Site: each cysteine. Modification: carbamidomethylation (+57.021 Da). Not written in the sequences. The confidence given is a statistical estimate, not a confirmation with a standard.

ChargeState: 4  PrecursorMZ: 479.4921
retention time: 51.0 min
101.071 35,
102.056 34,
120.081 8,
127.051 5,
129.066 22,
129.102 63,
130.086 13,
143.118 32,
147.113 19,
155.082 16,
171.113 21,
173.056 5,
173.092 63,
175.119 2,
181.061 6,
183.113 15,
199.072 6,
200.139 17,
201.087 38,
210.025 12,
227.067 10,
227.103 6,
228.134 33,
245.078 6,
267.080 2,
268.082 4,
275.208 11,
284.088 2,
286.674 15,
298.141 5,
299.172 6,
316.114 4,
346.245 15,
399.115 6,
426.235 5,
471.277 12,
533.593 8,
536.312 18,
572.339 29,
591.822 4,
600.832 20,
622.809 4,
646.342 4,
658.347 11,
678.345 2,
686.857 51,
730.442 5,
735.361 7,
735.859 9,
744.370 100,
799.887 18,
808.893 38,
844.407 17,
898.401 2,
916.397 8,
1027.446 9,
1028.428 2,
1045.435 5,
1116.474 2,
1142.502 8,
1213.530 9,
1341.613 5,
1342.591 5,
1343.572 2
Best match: GAVAEDGDELRTEPEAKK
Confidence in the match: firm
Modified residues: none
Elemental formula: C79H131N23O32
Calculated mass: 1913.9330 Da
Bonds covered: 12 of 17
Ions assigned: {"y13++": 744.370, "int(AE-CO)": 173.092, "y1-H2O": 129.102, "y12++": 686.857, "y14++": 808.893, "int(AE)": 201.087, "a2": 101.071, "imm. E": 102.056, "b3": 228.134, "int(AV-CO)": 143.118, "y5": 572.339, "b2": 129.066, "int(AV)": 171.113, "y10++": 600.832, "y1": 147.113, "y14-H2O++": 799.887, "y9++": 536.312, "y15++": 844.407, "a3": 200.139, "y5++": 286.674, "y3": 346.245, "y1-NH3": 130.086, "y2": 275.208, "y11++": 658.347, "int(ED-H2O)": 227.067, "y13-NH3++": 735.859, "y13-H2O++": 735.361, "int(ED)": 245.078, "b4": 299.172, "int(EP)": 227.103, "int(DG)": 173.056, "int(PEAK)": 426.235, "int(PEA)": 298.141, "int(AED)": 316.114, "y10-H2O++": 591.822, "y12-NH3++": 678.345}

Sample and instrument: Species: Homo sapiens. Conditions of this sample: material: cell line; strain: TOV112DR. The peptides result from digestion with trypsin. These are HCD spectra.